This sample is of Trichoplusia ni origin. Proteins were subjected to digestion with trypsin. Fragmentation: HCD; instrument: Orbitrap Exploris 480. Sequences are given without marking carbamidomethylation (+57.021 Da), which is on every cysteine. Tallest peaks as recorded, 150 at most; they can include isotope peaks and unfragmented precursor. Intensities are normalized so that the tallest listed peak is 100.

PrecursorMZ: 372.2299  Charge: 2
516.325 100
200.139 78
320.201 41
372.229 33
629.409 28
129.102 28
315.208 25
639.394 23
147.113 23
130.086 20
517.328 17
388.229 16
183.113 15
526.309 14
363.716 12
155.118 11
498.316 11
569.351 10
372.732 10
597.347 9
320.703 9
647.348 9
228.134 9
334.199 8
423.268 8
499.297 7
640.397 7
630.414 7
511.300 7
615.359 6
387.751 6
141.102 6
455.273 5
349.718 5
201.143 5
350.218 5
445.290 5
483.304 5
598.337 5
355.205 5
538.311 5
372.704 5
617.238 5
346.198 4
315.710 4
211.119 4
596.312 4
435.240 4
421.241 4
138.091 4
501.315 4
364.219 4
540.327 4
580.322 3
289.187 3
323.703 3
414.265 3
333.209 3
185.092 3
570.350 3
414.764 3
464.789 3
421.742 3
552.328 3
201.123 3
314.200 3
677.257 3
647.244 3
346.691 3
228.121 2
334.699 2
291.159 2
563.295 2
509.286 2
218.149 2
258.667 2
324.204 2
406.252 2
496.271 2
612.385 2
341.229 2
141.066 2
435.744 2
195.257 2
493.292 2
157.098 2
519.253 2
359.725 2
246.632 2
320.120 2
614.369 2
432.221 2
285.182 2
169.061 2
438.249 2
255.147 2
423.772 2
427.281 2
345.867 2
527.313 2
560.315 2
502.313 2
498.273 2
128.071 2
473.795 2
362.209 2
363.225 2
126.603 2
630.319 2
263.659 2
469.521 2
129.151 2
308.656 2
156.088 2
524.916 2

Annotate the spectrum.
147.113: y1 +K
218.149: y2 +A
289.187: y3 +A
445.290: y4 +R
516.325: y5 +A
258.667: y5++
629.409: y6 +L
315.208: y6++
228.134: b2 +NL
455.273: b4 +AR
526.309: b5 +A
263.659: b5++
597.347: b6 +A
129.102: y1-H2O
130.086: y1-NH3
201.123: y2-NH3
499.297: y5-NH3
612.385: y6-NH3
438.249: b4-NH3
509.286: b5-NH3
255.147: b5-NH3++
580.322: b6-NH3
200.139: a2
498.316: a5
569.351: a6
363.225: precursor-H2O++
363.716: precursor-NH3++
372.229: precursor++
341.229: int. LAR
201.143: a2 M+1
315.710: y6++ M+1
364.219: precursor-NH3++ M+1
372.732: precursor++ M+1
517.328: y5 M+1
527.313: b5 M+1
570.350: a6 M+1
630.414: y6 M+1

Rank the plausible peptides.
NLARAAK
Estimated confidence: almost certain

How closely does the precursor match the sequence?
Theoretical m/z 372.2298; mass error +0.4 ppm.

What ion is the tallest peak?
The peak at m/z 516.325 is the ion y5, which here means the last 5 residues (ARAAK), charge 1+.